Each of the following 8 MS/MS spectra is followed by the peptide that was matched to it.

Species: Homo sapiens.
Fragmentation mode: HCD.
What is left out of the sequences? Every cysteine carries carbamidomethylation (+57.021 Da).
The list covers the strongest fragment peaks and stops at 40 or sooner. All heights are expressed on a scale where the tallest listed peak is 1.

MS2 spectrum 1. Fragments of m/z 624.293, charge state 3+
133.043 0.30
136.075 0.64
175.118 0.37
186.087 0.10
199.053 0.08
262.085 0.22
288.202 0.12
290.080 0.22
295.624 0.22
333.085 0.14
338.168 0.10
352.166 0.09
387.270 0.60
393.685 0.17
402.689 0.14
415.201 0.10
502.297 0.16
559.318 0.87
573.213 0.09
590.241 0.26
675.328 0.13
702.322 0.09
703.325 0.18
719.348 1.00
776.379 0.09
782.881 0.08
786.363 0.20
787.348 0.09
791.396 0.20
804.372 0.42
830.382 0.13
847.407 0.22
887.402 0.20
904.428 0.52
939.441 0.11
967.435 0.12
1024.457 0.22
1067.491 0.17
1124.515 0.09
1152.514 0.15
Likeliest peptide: (carb)-TGEMKITYGQCGDVLR [highly likely, 90%]
Calculated mass: 1869.8713 Da
Bonds covered: 9 of 15
Taxon: Homo sapiens
Residues whose order the peaks leave open: T1-T7
Peak labels: Imm-C(cam) = 133.043, Imm-Y = 136.075, y1 = 175.118, int GQ = 186.087, y2 = 288.202, int CGD = 333.085, y3 = 387.270, y7-H2O²⁺ = 415.201, y4 = 502.297, y5 = 559.318, y6-NH3 = 702.322, y6 = 719.348, y7-NH3 = 830.382, y7 = 847.407, y8-NH3 = 887.402, y8 = 904.428, y9 = 1067.491

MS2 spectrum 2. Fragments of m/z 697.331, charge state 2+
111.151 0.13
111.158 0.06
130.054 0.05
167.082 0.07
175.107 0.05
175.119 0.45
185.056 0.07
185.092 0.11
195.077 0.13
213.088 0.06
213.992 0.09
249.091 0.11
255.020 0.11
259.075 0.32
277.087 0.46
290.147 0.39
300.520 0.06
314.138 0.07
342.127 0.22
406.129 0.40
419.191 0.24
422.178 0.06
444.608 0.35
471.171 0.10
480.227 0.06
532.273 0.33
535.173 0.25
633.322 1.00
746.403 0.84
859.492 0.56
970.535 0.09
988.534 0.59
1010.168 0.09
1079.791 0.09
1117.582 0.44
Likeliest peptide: M(ox)EEELLTIEDR [almost certain, 99%]
Calculated mass: 1392.6443 Da
Bonds covered: 9 of 10
Taxon: Homo sapiens
Residues whose order the peaks leave open: M1-E2
Peak labels: y1 = 175.119, b2-CH4SO = 213.088, a2 = 249.091, b2-H2O = 259.075, b2 = 277.087, y2 = 290.147, b3 = 406.129, y3 = 419.191, b4-CH4SO = 471.171, y4 = 532.273, b4 = 535.173, y5 = 633.322, y6 = 746.403, y7 = 859.492, y8 = 988.534, y9 = 1117.582

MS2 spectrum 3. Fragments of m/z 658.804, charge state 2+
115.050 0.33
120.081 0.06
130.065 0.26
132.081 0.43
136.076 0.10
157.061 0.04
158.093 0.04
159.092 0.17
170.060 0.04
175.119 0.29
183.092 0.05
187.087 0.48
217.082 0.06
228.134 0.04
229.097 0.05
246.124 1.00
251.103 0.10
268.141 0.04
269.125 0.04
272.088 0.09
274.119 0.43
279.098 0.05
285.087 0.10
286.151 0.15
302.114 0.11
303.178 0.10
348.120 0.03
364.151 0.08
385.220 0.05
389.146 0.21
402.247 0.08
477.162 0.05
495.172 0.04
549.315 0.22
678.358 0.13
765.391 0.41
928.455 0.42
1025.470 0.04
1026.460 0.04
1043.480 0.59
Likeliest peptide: SWDYSEFVQR [almost certain, 99%]
Calculated mass: 1315.5833 Da
Bonds covered: 8 of 9
Taxon: Homo sapiens
Residues whose order the peaks leave open: S1-W2
Peak labels: Imm-F = 120.081, Imm-Y = 136.076, y1-NH3 = 158.093, Imm-W = 159.092, y1 = 175.119, int SE = 217.082, int VQ = 228.134, a2 = 246.124, int YS = 251.103, b2 = 274.119, int DY = 279.098, y2-NH3 = 286.151, int WD = 302.114, y2 = 303.178, int SEF = 364.151, y3-NH3 = 385.220, b3 = 389.146, y3 = 402.247, int DYSE = 495.172, y4 = 549.315, y5 = 678.358, y6 = 765.391, y7 = 928.455, y8-H2O = 1025.470, y8-NH3 = 1026.460, y8 = 1043.480

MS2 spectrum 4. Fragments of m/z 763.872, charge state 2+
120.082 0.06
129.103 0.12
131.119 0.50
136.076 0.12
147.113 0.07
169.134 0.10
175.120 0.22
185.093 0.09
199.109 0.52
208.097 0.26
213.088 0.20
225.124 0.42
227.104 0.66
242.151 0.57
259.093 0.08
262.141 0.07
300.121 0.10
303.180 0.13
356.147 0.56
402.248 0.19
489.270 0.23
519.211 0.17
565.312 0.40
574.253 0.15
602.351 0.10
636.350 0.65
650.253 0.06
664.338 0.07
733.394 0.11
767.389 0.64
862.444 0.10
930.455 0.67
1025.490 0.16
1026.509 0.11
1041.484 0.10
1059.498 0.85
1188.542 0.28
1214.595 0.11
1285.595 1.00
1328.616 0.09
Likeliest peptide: LQPEEYMAYVQR [almost certain, 99%]
Calculated mass: 1525.7235 Da
Bonds covered: 10 of 11
Taxon: Homo sapiens
Residues whose order the peaks leave open: L1-Q2
Peak labels: Imm-Y = 136.076, y1 = 175.120, int PE-CO = 199.109, b2-NH3 = 225.124, int PE = 227.104, b2 = 242.151, int EE = 259.093, y2 = 303.180, int PEE = 356.147, y3 = 402.248, int PEEY = 519.211, y4 = 565.312, y5 = 636.350, int PEEYM = 650.253, y6 = 767.389, y7 = 930.455, y8-H2O = 1041.484, y8 = 1059.498, y9 = 1188.542, y10 = 1285.595

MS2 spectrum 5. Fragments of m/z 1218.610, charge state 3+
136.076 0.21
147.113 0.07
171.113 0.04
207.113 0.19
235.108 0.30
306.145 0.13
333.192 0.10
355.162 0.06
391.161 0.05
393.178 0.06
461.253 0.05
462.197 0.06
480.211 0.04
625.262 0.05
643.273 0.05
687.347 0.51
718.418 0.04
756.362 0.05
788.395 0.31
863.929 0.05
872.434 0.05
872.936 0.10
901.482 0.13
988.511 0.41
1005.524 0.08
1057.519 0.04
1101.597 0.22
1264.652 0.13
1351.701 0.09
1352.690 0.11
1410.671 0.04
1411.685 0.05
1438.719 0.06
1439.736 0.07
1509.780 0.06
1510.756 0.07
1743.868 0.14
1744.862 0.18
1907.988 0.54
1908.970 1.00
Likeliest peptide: (carb)-PVKAGVETTTPSKQSNNKYAASSYLSLTPEQWK [highly likely, 90%]
Calculated mass: 3652.8373 Da
Bonds covered: 13 of 32
Residues whose order the peaks leave open: P1-K18, Y19-A20, P29-E30
Peak labels: Imm-Y = 136.076, y1 = 147.113, int YA-CO = 207.113, int YA = 235.108, int YAA = 306.145, y2 = 333.192, int PEQ = 355.162, int YAAS = 393.178, y3 = 461.253, y5 = 687.347, y6 = 788.395, y15-NH3²⁺ = 863.929, y15²⁺ = 872.434, y15²⁺+i = 872.936, y7 = 901.482, y8 = 988.511, y9 = 1101.597, y10 = 1264.652, y11 = 1351.701, y12 = 1438.719, y13 = 1509.780, y15 = 1743.868, y15+i = 1744.862

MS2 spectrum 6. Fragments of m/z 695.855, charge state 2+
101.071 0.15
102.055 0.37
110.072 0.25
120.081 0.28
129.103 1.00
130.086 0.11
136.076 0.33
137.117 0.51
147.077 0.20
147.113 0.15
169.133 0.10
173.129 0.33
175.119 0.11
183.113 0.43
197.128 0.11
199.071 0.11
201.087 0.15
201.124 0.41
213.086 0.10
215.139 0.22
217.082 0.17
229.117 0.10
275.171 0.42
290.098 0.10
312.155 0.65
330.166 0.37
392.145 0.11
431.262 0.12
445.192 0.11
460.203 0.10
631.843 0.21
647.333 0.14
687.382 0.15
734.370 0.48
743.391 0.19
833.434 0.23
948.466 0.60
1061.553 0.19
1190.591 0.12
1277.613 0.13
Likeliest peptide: LSEIDVSSEGVKGA [almost certain, 99%]
Calculated mass: 1389.6987 Da
Bonds covered: 10 of 13
Taxon: Homo sapiens
Residues whose order the peaks leave open: S8-E9, G10-V11, G13-A14
Peak labels: Imm-E = 102.055, y2 = 147.077, a2 = 173.129, b2-H2O = 183.113, int SE-H2O = 199.071, b2 = 201.124, int SE = 217.082, int ID = 229.117, y3 = 275.171, b3-H2O = 312.155, b3 = 330.166, y5 = 431.262, int SEID = 445.192, y7 = 647.333, y8 = 734.370, y9 = 833.434, y10 = 948.466, y11 = 1061.553, y12 = 1190.591, y13 = 1277.613

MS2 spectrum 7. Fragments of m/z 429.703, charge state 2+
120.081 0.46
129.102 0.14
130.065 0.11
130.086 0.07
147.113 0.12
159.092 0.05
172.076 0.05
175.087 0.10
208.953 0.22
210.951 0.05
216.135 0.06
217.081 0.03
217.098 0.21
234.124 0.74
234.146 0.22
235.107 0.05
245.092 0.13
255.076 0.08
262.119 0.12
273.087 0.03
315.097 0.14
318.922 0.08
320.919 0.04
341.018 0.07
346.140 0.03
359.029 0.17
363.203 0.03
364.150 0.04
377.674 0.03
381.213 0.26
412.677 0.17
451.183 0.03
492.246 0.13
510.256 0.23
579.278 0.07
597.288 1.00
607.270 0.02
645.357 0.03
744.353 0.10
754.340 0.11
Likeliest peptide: NFSEFSK [almost certain, 99%]
Calculated mass: 857.3919 Da
Bonds covered: 6 of 6
Taxon: Homo sapiens
Residues whose order the peaks leave open: none
Peak labels: Imm-F = 120.081, y1-H2O = 129.102, y1-NH3 = 130.086, y1 = 147.113, y2-H2O = 216.135, int SE = 217.081, int FS-H2O = 217.098, a2 = 234.124, y2 = 234.146, int FS = 235.107, b2-NH3 = 245.092, b2 = 262.119, int FSE-H2O = 346.140, y3-H2O = 363.203, int FSE = 364.150, y3 = 381.213, int SEFS = 451.183, y4-H2O = 492.246, y4 = 510.256, y5-H2O = 579.278, y5 = 597.288, y6 = 744.353

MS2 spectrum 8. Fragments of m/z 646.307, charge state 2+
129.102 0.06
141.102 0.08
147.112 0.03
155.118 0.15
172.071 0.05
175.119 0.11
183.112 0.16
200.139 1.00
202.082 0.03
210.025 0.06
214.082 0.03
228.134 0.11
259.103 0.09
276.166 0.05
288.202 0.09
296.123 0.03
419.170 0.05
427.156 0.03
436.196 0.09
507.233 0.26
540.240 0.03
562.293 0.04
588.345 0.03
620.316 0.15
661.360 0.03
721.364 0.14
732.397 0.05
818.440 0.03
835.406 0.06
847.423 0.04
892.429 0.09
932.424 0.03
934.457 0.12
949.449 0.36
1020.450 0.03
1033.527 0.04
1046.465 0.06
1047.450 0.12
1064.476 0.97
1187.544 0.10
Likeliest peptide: NIN(deam)GGNTLACTR [almost certain, 99%]
Calculated mass: 1290.5986 Da
Bonds covered: 10 of 11
Taxon: Homo sapiens
Residues whose order the peaks leave open: N1-I2
Peak labels: int GN = 172.071, y1 = 175.119, a2 = 200.139, b2 = 228.134, y2 = 276.166, y3-NH3 = 419.170, y3 = 436.196, y4 = 507.233, y5 = 620.316, y6 = 721.364, y7 = 835.406, y8 = 892.429, y9-NH3 = 932.424, y9 = 949.449, y10-H2O = 1046.465, y10-NH3 = 1047.450, y10 = 1064.476